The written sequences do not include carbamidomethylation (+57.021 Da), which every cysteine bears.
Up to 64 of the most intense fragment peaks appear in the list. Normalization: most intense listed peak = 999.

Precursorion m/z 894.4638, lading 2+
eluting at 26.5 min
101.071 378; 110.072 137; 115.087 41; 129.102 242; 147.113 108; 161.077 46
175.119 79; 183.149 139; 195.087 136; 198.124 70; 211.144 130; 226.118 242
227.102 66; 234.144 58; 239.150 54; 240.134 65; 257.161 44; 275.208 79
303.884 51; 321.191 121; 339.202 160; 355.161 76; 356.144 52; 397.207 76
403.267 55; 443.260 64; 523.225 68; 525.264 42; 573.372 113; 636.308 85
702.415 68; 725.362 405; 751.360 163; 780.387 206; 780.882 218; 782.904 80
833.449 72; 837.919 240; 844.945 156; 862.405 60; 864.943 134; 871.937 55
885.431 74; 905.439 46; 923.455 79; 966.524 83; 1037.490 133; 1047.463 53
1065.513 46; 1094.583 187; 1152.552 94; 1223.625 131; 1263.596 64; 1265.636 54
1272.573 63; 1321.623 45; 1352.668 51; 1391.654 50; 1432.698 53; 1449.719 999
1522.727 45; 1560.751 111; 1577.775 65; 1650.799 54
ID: LPQPEEGATYEGIQKK (prob. 50%); else IPQPEEGATYEGIQKK (prob. 50%)
I/L variants: identical fragment masses.
Observed mass: 1786.913 Da
Ion assignments for the first candidate: 147.11: y(1) | 275.21: y(2) | 403.27: y(3) | 573.37: y(5) | 702.42: y(6) | 966.52: y(8) | 1094.58: y(10) | 1223.63: y(11) | 1352.67: y(12) | 1449.72: y(13) | 725.36: y(13) 2+ | 1577.78: y(14) | 837.92: y(15) 2+ | 211.14: b(2) | 339.20: b(3) | 751.36: b(7) | 923.46: b(9) | 1272.57: b(12) | 129.10: y(1)-H2O | 1432.70: y(13)-NH3 | 1560.75: y(14)-NH3 | 780.39: y(14)-H2O 2+ | 780.88: y(14)-NH3 2+ | 321.19: b(3)-H2O | 905.44: b(9)-H2O | 183.15: a(2) | 198.12: internal-PQ-CO | 226.12: internal-PQ | 227.10: internal-PE | 257.16: internal-QK | 355.16: internal-QPE | 356.14: internal-PEE | 101.07: Q immonium

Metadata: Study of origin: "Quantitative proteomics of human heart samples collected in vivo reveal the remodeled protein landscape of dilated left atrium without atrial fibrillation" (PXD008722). Sample: Homo sapiens. Recorded for this sample: material: right atrium biopsy; clinical group: mitral valve regurgitation; fraction: 10. Digested with trypsin. Tandem mass spectra were obtained on Q Exactive by means of HCD fragmentation.